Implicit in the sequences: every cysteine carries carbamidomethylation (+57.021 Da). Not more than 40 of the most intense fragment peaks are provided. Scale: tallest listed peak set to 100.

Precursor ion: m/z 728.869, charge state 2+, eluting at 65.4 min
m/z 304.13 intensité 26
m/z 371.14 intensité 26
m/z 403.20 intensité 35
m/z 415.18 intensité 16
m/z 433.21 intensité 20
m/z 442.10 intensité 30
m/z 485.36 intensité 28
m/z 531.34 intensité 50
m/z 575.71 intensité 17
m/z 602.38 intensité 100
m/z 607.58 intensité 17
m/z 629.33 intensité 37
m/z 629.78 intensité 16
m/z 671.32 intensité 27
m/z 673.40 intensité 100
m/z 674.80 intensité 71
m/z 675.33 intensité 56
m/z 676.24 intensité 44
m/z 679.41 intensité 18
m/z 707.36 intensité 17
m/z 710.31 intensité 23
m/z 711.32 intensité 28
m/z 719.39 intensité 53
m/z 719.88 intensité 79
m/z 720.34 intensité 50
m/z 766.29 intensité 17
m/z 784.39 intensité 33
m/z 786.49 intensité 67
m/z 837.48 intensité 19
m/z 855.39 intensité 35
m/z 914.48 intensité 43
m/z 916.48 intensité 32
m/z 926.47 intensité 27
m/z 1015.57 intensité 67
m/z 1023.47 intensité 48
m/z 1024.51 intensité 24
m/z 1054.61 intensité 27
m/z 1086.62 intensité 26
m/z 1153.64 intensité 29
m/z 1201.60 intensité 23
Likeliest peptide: SPADATQLAAQVER
Confidence in the match: firm, 99%
Also possible: n/a
Theoretical neutral mass: 1455.7318 Da
Bond coverage: 10 of 13
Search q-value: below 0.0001
Neutral mass: 1455.723 Da
Interpreted peaks: 304.13: y2; 403.20: y3; 531.34: y4; 602.38: y5; 673.40: y6; 786.49: y7; 914.48: y8; 1015.57: y9; 1086.62: y10; 1201.60: y11; 371.14: b4; 442.10: b5; 671.32: b7; 784.39: b8; 855.39: b9; 926.47: b10; 1054.61: b11; 1153.64: b12; 766.29: b8-H2O; 837.48: b9-H2O; 719.88: parent-H2O 2+

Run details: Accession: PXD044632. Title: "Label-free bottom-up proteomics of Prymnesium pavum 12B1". The sample comes from Prymnesium parvum. Experimental condition: strain: 12B1; material: lyophilized cell pellet; extract: tryptic peptides (urea/SDS lysate). The peptides come from proteins digested with trypsin. Instrument used: Orbitrap Fusion. Fragmentation used: CID. MS2 resolution: low (0.5 m/z tolerance).